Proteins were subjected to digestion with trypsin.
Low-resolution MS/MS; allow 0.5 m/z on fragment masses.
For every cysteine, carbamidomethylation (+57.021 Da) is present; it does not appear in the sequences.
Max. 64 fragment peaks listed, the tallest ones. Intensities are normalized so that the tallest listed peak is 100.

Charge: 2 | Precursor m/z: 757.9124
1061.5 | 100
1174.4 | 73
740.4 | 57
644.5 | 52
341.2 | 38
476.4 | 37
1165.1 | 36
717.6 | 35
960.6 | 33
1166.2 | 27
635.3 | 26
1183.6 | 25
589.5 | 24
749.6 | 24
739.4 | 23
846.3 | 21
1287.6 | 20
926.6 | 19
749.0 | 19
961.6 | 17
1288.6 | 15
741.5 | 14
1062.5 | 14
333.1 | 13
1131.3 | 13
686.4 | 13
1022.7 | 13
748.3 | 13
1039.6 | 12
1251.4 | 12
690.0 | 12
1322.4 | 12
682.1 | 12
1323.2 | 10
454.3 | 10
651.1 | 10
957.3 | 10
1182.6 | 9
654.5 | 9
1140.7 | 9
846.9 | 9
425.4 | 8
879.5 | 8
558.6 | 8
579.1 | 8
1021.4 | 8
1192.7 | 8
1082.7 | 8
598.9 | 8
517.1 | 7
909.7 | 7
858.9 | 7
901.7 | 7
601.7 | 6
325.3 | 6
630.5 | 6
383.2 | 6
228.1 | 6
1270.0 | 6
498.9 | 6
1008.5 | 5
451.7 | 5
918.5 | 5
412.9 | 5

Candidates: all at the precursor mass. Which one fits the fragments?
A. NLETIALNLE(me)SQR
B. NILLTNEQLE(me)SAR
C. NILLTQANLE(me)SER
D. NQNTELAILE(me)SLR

The answer is B, NILLTNEQLE(me)SAR.

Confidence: 90%
Ion assignments: 228.1 = b2, 333.1 = y3, 341.2 = b3, 454.3 = b4, 476.4 = y4, 589.5 = y5, 644.5 = y11 2+, 717.6 = y6, 749.0 = precursor-H2O 2+, 846.3 = y7, 926.6 = b8, 960.6 = y8, 961.6 = y8 isotope, 1021.4 = b9-H2O, 1039.6 = b9, 1061.5 = y9, 1062.5 = y9 isotope, 1174.4 = y10, 1182.6 = b10, 1287.6 = y11, 1288.6 = y11 isotope